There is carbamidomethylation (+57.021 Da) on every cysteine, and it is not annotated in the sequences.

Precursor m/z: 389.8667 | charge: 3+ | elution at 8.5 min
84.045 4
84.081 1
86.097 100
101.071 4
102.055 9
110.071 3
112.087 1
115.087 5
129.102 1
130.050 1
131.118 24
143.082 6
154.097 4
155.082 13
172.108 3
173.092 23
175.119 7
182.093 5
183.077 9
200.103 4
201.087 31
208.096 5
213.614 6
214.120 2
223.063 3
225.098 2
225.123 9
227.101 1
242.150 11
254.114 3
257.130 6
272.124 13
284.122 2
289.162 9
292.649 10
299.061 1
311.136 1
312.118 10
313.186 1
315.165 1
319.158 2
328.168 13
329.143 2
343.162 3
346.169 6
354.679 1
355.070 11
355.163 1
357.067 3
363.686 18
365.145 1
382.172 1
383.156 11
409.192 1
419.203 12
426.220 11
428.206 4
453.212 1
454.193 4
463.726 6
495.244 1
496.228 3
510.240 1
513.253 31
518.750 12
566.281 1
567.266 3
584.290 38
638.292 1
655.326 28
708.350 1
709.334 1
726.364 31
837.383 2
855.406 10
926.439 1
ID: IQAEAAASHNR
How sure: secure, 99%
Modifications: none
Calculated monoisotopic mass: 1166.5792 Da
Mass error: -0.8 ppm
Protein: Membrane protein (Partial) putative signaling pathway G-protein coupled receptor protein (FRAAL0521, Q0RTA5)
Position in protein: 288-298
Protein's organism: Frankia alni
Observed mass: 1166.578 Da
Stretches of unproven order: I1-Q2
Explained peaks: y1+ = 175.12; y2+ = 289.16; y3+ = 426.22; y3++ = 213.61; y4+ = 513.25; y4++ = 257.13; y5+ = 584.29; y5++ = 292.65; y6+ = 655.33; y6++ = 328.17; y7+ = 726.36; y7++ = 363.69; y8+ = 855.41; y8++ = 428.21; y9+ = 926.44; y9++ = 463.73; b2+ = 242.15; b3+ = 313.19; y3-NH3+ = 409.19; y4-H2O+ = 495.24; y4-NH3+ = 496.23; y5-H2O+ = 566.28; y5-NH3+ = 567.27; y6-H2O++ = 319.16; y7-H2O+ = 708.35; y7-NH3+ = 709.33; y7-H2O++ = 354.68; y8-H2O++ = 419.20; y10-H2O++ = 518.75; b2-NH3+ = 225.12; internal-AA-CO = 115.09; internal-AA = 143.08; internal-QA-CO = 172.11; internal-AE-CO = 173.09; internal-AE-H2O = 183.08; internal-QA = 200.10; internal-AE = 201.09; internal-AAA = 214.12; internal-SH = 225.10; internal-AEA-H2O = 254.11; internal-AEA = 272.12; internal-AEAA = 343.16; immonium E-H2O = 84.05; immonium L/I = 86.10; immonium Q = 101.07; immonium E = 102.06; immonium H = 110.07; immonium R-NH3 = 112.09

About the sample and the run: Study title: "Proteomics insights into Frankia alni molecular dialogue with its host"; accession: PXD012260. organism=Frankia alni ACN14a. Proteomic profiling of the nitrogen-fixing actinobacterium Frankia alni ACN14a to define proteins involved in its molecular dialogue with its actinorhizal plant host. Experimental condition: strain: ACN14a. The proteins had been digested by trypsin. Source instrument: Q Exactive.